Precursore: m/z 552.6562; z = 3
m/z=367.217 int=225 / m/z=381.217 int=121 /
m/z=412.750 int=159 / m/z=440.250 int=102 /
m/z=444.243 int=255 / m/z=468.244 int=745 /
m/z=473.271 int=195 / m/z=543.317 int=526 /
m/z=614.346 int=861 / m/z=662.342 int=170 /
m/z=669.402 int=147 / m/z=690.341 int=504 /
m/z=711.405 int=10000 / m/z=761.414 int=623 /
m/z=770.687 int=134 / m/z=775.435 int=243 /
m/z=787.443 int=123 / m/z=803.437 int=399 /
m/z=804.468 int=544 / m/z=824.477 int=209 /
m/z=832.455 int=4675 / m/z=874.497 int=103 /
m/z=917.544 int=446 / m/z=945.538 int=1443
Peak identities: b6(2+) at 381.217 | y8(2+) at 412.750 | y4 at 444.243 | int PAVAE at 468.244 | b8(2+) at 473.271 | y5 at 543.317 | y6 at 614.346 | y7 at 711.405 | b6 at 761.414 | y8 at 824.477 | b7 at 832.455 | a8 at 917.544 | b8 at 945.538
Putative peptide: (+57.02)-IKELGYALPAVAEPK 25%
Precursor neutral mass: 1654.947 Da

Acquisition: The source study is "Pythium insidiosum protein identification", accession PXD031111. The specimen is from Pythium sp. PV So7. The sample: strain: Pi-S; material: cell-free culture filtrate; medium: Sabouraud dextrose broth; time: 7 days; treatment: 37 °C (body temperature). enzyme=trypsin. Instrument = Bruker Daltonics micrOTOF series.